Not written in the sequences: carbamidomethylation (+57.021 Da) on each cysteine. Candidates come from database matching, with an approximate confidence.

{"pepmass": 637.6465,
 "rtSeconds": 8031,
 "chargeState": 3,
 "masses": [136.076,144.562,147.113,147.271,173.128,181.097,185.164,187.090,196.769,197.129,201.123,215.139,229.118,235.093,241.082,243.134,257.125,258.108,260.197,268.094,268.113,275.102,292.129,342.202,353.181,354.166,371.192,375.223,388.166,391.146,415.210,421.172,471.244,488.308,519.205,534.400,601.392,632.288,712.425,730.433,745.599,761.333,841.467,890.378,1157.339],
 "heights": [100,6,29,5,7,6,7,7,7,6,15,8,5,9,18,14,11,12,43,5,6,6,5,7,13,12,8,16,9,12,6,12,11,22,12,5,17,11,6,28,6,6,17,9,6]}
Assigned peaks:
ion	m/z
imm(Y)	136.08
y1	147.11
int(LD-CO)	201.12
int(LE-CO)	215.14
int(LD)	229.12
a2	235.09
int(LE)	243.13
int(QQ)	257.13
int(QE)	258.11
y2	260.20
int(YQ)	292.13
int(LLD)	342.20
int(QLE-H2O)	353.18
int(QLE)	371.19
y3	375.22
int(MQQ)	388.17
b3	391.15
int(EYQ)	421.17
int(ELLD)	471.24
y4	488.31
b4	519.21
y5	601.39
b5	632.29
y6-H2O	712.43
y6	730.43
b6	761.33
y7-NH3	841.47
b7	890.38
Interpretation: MMQQLEEYQELLDIK 99%
Formula: C83H135N19O28S2 | Error: +0.6 ppm | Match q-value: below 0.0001 | From protein: Lamin A/C (LOC127367327, A0A8C4EMZ1) | Residues: 348-362 | Taxon: Dicentrarchus labrax | Order not fixed by the main ion series: M1-Q3, Y8-Q9

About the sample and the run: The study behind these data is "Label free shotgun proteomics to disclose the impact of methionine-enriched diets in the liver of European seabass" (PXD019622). The analysed material came from Dicentrarchus labrax. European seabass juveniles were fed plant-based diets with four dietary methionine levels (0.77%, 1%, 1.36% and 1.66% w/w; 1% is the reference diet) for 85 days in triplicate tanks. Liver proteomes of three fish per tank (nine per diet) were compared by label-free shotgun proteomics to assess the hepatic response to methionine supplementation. Experimental condition: material: liver; time: 85 days of feeding. Protease: trypsin. What were the spectra measured on? Q Exactive.